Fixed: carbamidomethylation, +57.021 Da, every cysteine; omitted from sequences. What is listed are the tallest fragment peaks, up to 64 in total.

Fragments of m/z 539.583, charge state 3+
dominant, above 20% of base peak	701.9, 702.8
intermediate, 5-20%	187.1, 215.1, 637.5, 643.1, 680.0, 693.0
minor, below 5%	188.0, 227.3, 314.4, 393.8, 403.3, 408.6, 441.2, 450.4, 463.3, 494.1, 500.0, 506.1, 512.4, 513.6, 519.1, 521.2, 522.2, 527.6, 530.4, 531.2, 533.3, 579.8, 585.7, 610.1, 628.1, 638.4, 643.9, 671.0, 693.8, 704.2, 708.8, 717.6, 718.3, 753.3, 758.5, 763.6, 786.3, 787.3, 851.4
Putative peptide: TLEDCVLSGGHWDK
Est. probability: 0.99
PTMs: only the fixed ones
Chemical formula: C69H105N19O24S
Backbone bonds with an ion: 4 of 13
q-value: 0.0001
Stretches of unproven order: C5-K14
Assignments: 579.8 y10^2, 637.5 y11^2, 701.9 y12^2, 758.5 y13^2, 506.1 y13^3, 215.1 b2, 693.0 y12-H2O^2, 187.1 a2

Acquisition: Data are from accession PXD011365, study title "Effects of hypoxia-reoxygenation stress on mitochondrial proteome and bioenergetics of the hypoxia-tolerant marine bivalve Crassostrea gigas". The sample is from Magallana gigas. Sample conditions: material: gill mitochondria; extract: phosphoprotein-enriched mitochondrial proteins. The protease used was trypsin. Fragment m/z values are accurate only to about 0.5.